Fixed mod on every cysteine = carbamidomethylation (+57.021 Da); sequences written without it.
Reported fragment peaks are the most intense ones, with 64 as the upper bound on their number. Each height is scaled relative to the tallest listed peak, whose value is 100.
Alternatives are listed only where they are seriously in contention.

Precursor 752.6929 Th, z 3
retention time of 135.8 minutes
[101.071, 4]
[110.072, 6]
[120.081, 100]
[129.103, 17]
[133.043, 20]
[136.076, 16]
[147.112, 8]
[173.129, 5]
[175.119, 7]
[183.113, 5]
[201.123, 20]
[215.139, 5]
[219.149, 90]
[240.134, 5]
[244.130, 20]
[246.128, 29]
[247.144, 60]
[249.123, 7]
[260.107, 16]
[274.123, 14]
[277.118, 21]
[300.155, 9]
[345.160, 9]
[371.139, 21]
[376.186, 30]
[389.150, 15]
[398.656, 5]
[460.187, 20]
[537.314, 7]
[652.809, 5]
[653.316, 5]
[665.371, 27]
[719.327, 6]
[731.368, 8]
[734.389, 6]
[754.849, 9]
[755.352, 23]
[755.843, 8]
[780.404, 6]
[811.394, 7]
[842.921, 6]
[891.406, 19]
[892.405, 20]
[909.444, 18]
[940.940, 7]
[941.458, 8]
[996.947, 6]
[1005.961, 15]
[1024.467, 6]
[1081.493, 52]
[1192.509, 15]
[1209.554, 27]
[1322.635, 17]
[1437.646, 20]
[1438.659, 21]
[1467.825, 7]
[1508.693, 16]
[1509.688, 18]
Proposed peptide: VFEVCLADLQGDEDQAYRK [99%]
Molecular formula: C97H150N26O34S | Monoisotopic mass: 2255.0528 Da | Error: +1.8 ppm | Explained intensity: 84% | Backbone bonds with an ion: 15 of 18 | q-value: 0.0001 | Order taken from the database: V1-F2, A16-R18
Annotated peaks:
[101.071, 4] (immonium Q)
[110.072, 6] (?)
[120.081, 100] (immonium F)
[129.103, 17] (y1-H2O+)
[133.043, 20] (immonium C(cam))
[136.076, 16] (immonium Y)
[147.112, 8] (y1+)
[173.129, 5] (?)
[175.119, 7] (?)
[183.113, 5] (?)
[201.123, 20] (?)
[215.139, 5] (?)
[219.149, 90] (a2+)
[240.134, 5] (?)
[244.130, 20] (?)
[246.128, 29] (internal CL-CO)
[247.144, 60] (b2+)
[249.123, 7] (internal FE-CO)
[260.107, 16] (internal VC)
[274.123, 14] (internal CL)
[277.118, 21] (internal FE)
[300.155, 9] (internal LAD)
[345.160, 9] (internal CLA)
[371.139, 21] (internal EVC-H2O)
[376.186, 30] (b3+)
[389.150, 15] (internal EVC)
[398.656, 5] (?)
[460.187, 20] (internal CLAD)
[537.314, 7] (y4+)
[652.809, 5] (y11-H2O++)
[653.316, 5] (y11-NH3++)
[665.371, 27] (y5+)
[719.327, 6] (y12++)
[731.368, 8] (?)
[734.389, 6] (?)
[754.849, 9] (y13++)
[755.352, 23] (?)
[755.843, 8] (?)
[780.404, 6] (y6+)
[811.394, 7] (y14++)
[842.921, 6] (?)
[891.406, 19] (y15++)
[892.405, 20] (y7-NH3+)
[909.444, 18] (y7+)
[940.940, 7] (y16++)
[941.458, 8] (?)
[996.947, 6] (y17-NH3++)
[1005.961, 15] (?)
[1024.467, 6] (y8+)
[1081.493, 52] (y9+)
[1192.509, 15] (y10-NH3+)
[1209.554, 27] (y10+)
[1322.635, 17] (y11+)
[1437.646, 20] (y12+)
[1438.659, 21] (y12+ isotope)
[1467.825, 7] (?)
[1508.693, 16] (y13+)
[1509.688, 18] (y13+ isotope)

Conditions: Digested with trypsin. The experiment used Q Exactive as its mass spectrometer.